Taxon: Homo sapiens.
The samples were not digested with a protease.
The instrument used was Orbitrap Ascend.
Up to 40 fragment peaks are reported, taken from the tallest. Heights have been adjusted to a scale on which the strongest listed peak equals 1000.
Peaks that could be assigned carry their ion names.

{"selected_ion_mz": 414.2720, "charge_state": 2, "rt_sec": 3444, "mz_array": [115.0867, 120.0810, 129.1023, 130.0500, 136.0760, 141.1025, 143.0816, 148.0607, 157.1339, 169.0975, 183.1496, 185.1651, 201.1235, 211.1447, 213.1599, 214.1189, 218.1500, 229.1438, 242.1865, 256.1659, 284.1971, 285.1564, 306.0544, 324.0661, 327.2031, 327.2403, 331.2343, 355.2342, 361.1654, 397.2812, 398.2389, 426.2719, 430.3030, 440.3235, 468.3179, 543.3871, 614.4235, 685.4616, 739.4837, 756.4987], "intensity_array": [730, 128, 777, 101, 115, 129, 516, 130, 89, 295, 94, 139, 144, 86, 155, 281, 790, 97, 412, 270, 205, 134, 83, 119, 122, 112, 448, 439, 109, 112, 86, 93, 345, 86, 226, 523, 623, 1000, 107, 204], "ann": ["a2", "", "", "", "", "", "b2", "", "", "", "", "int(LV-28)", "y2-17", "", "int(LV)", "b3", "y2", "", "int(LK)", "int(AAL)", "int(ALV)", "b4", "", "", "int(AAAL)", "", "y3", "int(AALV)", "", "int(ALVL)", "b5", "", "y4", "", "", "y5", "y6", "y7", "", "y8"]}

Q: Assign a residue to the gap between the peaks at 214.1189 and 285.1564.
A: The gap is 71.0375, which matches alanine (A), residue mass 71.0371.

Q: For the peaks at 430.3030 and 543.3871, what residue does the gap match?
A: The separation is 113.0841, consistent with leucine or isoleucine (L/I) at residue mass 113.0841.

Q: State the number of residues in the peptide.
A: Number of residues: 9.

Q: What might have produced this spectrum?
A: AAAALVLKA
Conf.: confident

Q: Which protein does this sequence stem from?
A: Talin-1 (TLN1, Q9Y490), residues 678 to 686.

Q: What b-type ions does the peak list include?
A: b2, b3, b4 and b5.

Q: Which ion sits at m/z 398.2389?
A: Assignment for m/z 398.2389: b5, i.e. the first 5 residues (AAAAL), charge 1+.